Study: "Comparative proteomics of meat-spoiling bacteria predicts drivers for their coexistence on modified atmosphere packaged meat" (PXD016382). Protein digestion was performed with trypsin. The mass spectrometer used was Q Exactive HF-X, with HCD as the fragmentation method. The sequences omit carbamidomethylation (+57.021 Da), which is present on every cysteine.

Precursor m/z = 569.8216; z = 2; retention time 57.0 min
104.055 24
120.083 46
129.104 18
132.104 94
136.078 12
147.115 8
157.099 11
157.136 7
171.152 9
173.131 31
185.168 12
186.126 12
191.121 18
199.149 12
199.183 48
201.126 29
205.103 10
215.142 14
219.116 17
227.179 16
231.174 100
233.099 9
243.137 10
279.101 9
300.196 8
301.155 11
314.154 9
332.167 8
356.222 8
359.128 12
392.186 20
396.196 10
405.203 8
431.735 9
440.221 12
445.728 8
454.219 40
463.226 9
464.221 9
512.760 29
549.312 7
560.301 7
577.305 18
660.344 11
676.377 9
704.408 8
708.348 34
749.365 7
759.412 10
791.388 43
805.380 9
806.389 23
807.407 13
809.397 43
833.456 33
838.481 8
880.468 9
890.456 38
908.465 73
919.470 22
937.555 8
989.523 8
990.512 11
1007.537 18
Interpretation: GKDYLMTVVI, very strong, 99%
Formula: C52H87N11O15S; Calculated monoisotopic mass: 1137.6104 Da; Share of listed intensity explained: 59%; Backbone bonds with an ion: 8 of 9; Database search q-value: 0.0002; Observed mass: 1137.629 Da; Residues whose order the peaks leave open: G1-K2
Peak labels:
231.174: y2
132.104: y1
908.465: b8
791.388: b7-H2O
809.397: b7
890.456: b8-H2O
708.348: b6
173.131: internal TV-CO
201.126: internal TV
104.055: imm. M
392.186: internal DYL
1007.537: b9
577.305: b5
136.078: imm. Y
186.126: b2
199.149: internal VV
301.155: b3
990.512: b9-NH3
205.103: internal MT-CO
396.196: b7-H2O(2+)
279.101: internal DY
171.152: internal VV-CO
880.468: a8
464.221: b4
233.099: internal MT
838.481: y7
989.523: b9-H2O
300.196: internal TVV
445.728: b8-H2O(2+)
405.203: b7(2+)
332.167: internal MTV
549.312: a5